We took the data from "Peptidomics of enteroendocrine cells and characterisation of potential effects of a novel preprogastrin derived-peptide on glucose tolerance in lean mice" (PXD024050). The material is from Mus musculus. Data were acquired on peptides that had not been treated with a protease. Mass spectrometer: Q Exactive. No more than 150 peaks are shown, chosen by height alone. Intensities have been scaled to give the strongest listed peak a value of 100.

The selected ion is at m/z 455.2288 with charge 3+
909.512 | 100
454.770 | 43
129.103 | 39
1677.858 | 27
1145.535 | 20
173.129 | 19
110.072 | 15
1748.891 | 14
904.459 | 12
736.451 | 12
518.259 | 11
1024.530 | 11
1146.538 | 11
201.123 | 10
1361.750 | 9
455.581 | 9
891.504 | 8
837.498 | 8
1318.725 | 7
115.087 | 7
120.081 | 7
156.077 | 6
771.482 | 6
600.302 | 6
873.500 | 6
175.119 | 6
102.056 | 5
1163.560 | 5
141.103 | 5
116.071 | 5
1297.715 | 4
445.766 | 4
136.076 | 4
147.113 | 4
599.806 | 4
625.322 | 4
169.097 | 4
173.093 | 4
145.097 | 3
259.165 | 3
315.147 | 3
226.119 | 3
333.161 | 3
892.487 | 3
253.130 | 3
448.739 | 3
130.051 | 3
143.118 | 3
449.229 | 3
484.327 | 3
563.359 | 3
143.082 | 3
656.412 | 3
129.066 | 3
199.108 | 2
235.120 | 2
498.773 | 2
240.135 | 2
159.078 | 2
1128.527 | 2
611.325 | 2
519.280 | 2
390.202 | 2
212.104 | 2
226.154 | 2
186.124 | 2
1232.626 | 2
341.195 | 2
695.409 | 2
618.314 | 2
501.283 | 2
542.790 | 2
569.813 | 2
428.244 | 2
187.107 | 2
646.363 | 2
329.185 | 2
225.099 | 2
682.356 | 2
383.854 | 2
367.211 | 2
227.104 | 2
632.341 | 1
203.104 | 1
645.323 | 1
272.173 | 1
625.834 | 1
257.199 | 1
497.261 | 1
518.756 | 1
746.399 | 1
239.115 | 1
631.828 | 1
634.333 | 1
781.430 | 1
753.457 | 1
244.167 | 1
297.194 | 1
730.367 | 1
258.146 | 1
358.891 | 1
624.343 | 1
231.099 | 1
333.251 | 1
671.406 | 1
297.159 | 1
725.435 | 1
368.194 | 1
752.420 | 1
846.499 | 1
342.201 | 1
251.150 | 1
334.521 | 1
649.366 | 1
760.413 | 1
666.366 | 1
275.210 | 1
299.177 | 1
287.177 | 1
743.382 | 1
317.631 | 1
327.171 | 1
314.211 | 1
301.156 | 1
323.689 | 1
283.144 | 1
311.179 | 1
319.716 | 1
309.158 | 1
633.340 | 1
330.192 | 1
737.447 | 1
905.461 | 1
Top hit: SLQMGSNKGASQR (99%)
PTMs: none
Calculated mass: 1362.6674 Da
Precursor error: -2.1 ppm
Precursor neutral mass: 1362.665 Da
Ions assigned:
173.129	a2
175.119	y1
201.123	b2
323.689	y6 2+
329.185	b3
449.229	precursor-H2O 3+
646.363	y6
743.382	y7-NH3
760.413	y7
904.459	y9
905.461	y9 isotope
1145.535	y11-H2O
1146.538	y11-H2O isotope
1163.560	y11